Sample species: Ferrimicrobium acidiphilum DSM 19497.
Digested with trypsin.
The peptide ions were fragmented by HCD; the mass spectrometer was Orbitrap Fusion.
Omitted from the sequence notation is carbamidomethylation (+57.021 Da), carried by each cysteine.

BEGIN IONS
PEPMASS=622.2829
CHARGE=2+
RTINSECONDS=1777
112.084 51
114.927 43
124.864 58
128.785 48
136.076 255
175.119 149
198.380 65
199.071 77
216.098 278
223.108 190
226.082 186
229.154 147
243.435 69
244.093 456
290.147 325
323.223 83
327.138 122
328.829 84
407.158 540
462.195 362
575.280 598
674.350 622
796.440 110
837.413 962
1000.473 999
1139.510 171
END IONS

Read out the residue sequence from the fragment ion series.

The precursor at m/z 622.2829, charge 2+, has a neutral mass of 1242.551 Da.

The y ions, taken from the C-terminus, build up from water plus a proton (19.018):
y1 175.119: +156.101 = R
y2 290.147: +115.028 = possibly D
y4 462.195: +172.048 = a gap that fits D + G (order open)
y5 575.280: +113.085 = L/I
y6 674.350: +99.070 = V
y7 837.413: +163.063 = Y
y8 1000.473: +163.060 = Y
MH+ exceeds the last y ion by 243.09, corresponding to a gap that fits D + Q, or E + N, or G + W (order open)

b ions read from the N-terminal end; the starting point is a proton (1.007):
b2 244.093: +243.086 = a gap that fits D + Q, or E + N, or G + W (order open)
b3 407.158: +163.065 = Y

So far the sequence reads {243.086}YYVL{172.048}{115.028}R, with masses in place of the unread parts. Any L could be I.

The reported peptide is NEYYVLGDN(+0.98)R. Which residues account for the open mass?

NE accounts for the 243.086 gap (calc. 243.086).
GD accounts for the 172.048 gap (calc. 172.048).
N(+0.98) accounts for the 115.028 gap (calc. 115.027).
The peptide's calculated mass is 1242.552 Da.

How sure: 99%
Annotation:
y8	1000.473
y7	837.413
y6	674.350
y5	575.280
b3	407.158
b2	244.093
y4	462.195
y2	290.147
a2	216.098
immonium Y	136.076
b2-H2O	226.082
y1	175.119
int. YY	327.138